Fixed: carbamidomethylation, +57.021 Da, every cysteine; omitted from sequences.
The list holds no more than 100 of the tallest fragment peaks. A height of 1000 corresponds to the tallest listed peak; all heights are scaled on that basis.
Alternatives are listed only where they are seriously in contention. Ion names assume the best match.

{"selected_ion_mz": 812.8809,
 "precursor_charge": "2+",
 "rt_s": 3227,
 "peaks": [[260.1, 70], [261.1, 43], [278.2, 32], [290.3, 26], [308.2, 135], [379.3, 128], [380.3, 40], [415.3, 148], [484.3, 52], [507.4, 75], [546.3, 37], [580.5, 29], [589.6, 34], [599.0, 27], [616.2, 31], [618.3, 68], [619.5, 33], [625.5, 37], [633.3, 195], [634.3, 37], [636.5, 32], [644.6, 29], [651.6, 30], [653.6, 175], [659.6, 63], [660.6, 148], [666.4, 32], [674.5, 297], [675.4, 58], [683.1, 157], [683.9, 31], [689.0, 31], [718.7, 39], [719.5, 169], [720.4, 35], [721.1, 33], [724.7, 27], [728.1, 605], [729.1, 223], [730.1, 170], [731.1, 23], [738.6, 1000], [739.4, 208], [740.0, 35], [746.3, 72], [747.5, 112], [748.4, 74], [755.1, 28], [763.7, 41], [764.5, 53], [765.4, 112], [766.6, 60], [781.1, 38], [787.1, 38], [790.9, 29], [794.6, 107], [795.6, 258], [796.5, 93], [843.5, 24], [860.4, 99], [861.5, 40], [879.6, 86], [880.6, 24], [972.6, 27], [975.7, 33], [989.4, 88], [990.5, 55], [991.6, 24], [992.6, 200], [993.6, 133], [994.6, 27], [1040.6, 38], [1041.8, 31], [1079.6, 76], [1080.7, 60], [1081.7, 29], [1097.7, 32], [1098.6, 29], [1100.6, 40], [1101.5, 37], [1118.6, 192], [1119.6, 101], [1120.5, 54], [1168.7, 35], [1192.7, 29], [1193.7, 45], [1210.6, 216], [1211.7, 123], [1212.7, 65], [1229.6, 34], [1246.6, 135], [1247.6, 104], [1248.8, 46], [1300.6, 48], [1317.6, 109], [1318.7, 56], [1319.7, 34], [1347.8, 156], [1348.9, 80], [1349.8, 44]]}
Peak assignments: y2 +QM 278.2 | y3 +H 415.3 | y4 +M 546.3 | y5 +S 633.3 | y6 +L 746.3 | y7 +N 860.4 | y8 +E 989.4 | y9 +E 1118.6 | y10 +K 1246.6 | y11 +A 1317.6 | y12^2+ +H 728.1 | b3 +VAH 308.2 | b4 +A 379.3 | b5 +K 507.4 | b6 +E 636.5 | b7 +E 765.4 | b8 +N 879.6 | b9 +L 992.6 | b10 +S 1079.6 | b11 +M 1210.6 | b12 +H 1347.8 | b12^2+ 674.5 | b13^2+ +Q 738.6 | y2-H2O 260.1 | y7-NH3 843.5 | y9-H2O 1100.6 | y10-NH3 1229.6 | y11-NH3 1300.6 | b6-H2O 618.3 | b7-H2O 747.5 | b11-H2O 1192.7 | b11-NH3 1193.7 | b4 isotope 380.3 | y5 isotope 634.3 | b7 isotope 766.6 | b8 isotope 880.6 | y8 isotope 990.5 | b9 isotope 993.6 | b10 isotope 1080.7 | y9 isotope 1119.6 | b11 isotope 1211.7 | y10 isotope 1247.6 | y11 isotope 1318.7 | b12 isotope 1348.9
Proposed peptide: VAHAKEENLSMHQM (prob. 99%)
Molecular formula: C67H109N21O22S2
Theoretical neutral mass: 1623.7497 Da
Precursor mass error: -1.5 ppm
Intensity explained: 62%
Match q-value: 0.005
Observed mass: 1623.747 Da
Termini: one end was not made by the enzyme
Residues the ladder does not order: V1-A2

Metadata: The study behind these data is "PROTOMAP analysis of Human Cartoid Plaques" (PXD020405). Sample source (organism): Homo sapiens. Sample conditions: material: carotid atherosclerotic plaque tissue; clinical group: carotid atherosclerosis; method: SDS-PAGE in-gel tryptic digest, label-free LC-MS/MS; fraction: gel band 14. Digestion enzyme: trypsin. Fragmentation | CID. Low-resolution MS/MS; allow 0.5 m/z on fragment masses.